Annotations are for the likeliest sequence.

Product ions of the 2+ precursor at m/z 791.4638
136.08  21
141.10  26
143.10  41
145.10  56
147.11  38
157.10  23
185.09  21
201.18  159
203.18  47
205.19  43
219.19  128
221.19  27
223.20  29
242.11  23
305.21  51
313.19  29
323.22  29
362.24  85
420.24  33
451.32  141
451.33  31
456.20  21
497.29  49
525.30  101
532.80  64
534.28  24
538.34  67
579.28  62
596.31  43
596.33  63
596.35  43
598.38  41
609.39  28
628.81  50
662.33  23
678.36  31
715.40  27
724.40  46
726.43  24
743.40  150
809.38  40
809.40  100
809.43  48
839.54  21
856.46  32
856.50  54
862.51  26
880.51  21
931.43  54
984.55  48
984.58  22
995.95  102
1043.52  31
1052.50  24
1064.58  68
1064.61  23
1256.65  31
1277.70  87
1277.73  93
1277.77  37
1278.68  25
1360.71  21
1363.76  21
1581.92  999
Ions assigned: y1+ (451.32), y2+ (598.38), y3+ (726.43), y4+ (839.54), b1+ (362.24), b2+ (525.30), b3+ (596.33), b4+ (743.40), b5+ (856.50), b6+ (984.55), a2+ (497.29), prec+ (1581.92), immonium Y (136.08), intact tag (305.21)
Match: (+304.21)-GYAFIQFK(+304.21) [almost certain, 99%]
Modifications: an iTRAQ 8-plex tag on the N-terminus and an iTRAQ 8-plex tag on K8; Calculated monoisotopic mass: 1580.9176 Da; Explained intensity: 46%; Bonds covered: 7 of 7; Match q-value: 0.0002; Source protein: RRM domain-containing protein (Ahy_A07g031546, A0A445C4D6); Position in protein: 218-225; Organism: Arachis hypogaea; Precursor neutral mass: 1580.913 Da

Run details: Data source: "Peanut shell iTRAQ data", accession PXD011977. Species of origin: Arachis hypogaea. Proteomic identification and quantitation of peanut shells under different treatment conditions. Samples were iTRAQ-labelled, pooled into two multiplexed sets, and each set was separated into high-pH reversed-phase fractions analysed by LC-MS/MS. Experimental condition: run type: fraction series; material: shell; extract: high-pH reversed-phase peptide fraction; itraq channels: mixed treatment conditions. Peptides were produced with trypsin as the protease. Acquisition instrument: TripleTOF 5600.